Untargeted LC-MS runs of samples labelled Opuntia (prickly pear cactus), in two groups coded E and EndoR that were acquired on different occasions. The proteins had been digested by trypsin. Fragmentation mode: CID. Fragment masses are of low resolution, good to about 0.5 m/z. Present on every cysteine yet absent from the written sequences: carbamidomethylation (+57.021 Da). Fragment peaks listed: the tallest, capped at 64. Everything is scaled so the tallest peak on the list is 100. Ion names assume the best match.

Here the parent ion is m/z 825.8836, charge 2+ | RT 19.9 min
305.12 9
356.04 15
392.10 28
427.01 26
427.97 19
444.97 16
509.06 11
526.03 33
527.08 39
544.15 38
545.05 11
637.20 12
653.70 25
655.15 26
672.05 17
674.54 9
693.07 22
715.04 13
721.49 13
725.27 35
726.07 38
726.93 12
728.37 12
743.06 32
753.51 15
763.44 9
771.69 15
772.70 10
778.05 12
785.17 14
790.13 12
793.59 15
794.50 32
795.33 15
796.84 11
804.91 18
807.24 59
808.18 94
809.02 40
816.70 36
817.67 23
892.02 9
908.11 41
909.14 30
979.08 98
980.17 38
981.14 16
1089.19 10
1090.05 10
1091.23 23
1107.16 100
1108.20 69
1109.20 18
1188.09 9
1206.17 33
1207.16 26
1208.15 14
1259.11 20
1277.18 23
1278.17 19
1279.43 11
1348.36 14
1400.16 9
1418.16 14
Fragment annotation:
m/z 1107.16: y11
m/z 979.08: y10
m/z 1108.20: y11 13C
m/z 807.24: y8
m/z 908.11: y9
m/z 527.08: b6-NH3
m/z 544.15: b6
m/z 726.07: b8-NH3
m/z 980.17: y10 13C
m/z 816.70: precursor-H2O++
m/z 725.27: y15++
m/z 1206.17: y12
m/z 526.03: b6-H2O
m/z 743.06: b8
m/z 909.14: y9 13C
m/z 392.10: y4
m/z 1207.16: y12 13C
m/z 427.01: b5-H2O
m/z 655.15: b7-NH3
m/z 1277.18: y13
m/z 693.07: y7
m/z 1259.11: b13
m/z 1278.17: y13 13C
m/z 672.05: b7
m/z 444.97: b5
m/z 356.04: b4-H2O
m/z 1348.36: y14
m/z 726.93: b8-NH3 13C
m/z 790.13: y8-NH3
m/z 545.05: b6 13C
m/z 1089.19: y11-H2O
m/z 305.12: y3
m/z 674.54: y14++
Putative peptide: SNTAAVQATNDDASASK
Confidence: 0.99
Monoisotopic mass: 1649.7493 Da; Matched intensity: 65%; Residues the ladder does not order: S1-N2, D11-A13, A15-K17